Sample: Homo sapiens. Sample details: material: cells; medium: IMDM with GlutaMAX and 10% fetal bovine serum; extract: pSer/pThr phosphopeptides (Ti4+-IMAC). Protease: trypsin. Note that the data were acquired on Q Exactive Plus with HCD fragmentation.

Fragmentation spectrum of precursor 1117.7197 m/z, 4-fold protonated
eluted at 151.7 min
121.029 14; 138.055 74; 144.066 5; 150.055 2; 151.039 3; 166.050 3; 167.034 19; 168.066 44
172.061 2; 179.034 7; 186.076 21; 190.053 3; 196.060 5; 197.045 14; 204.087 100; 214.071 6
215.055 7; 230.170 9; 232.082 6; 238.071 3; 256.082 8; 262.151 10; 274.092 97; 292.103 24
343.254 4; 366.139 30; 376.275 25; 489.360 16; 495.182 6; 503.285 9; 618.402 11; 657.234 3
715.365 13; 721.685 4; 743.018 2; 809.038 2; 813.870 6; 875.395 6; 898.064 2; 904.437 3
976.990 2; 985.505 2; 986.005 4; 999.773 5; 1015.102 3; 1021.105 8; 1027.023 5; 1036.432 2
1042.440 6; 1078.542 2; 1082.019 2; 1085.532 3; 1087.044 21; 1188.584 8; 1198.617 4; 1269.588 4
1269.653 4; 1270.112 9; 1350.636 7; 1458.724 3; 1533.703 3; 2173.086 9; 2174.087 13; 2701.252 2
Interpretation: [+229.1629]-LC[+57.0215]PDC[+57.0215]PLLAPLN[+2495.8679]DSR with an M+2 precursor (confidence 90%)
Molecular formula: C176[13C]4H294N29[15N]O95S2
Calculated mass: 4464.8643 Da
Intensity explained: 69%
Bonds covered: 8 of 14
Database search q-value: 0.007
Protein: Alpha-2-HS-glycoprotein (AHSG, P12763)
Taxon: Bos taurus
Measured neutral mass: 4466.850 Da (M+2 peak)
What each peak is: HexNAc fragment oxonium 138.06, HexNAc fragment oxonium 144.07, HexNAc-2H2O oxonium 168.07, HexNAc-H2O oxonium 186.08, HexNAc oxonium 204.09, intact tag 230.17, y2 262.15, NeuAc-H2O oxonium 274.09, NeuAc oxonium 292.10, b1 343.25, HexHexNAc oxonium 366.14, b2 503.29, HexHexNAcNeuAc oxonium 657.23, b4 715.37, b5 875.40, Y0(2+) 985.51, Y0(2+) 13C 986.01, b7 1085.53, Y1(2+) 1087.04, Y2(2+) 1188.58, b8 1198.62, b9 1269.65, Y4(2+) 1350.64, Y1 2173.09, Y1 13C 2174.09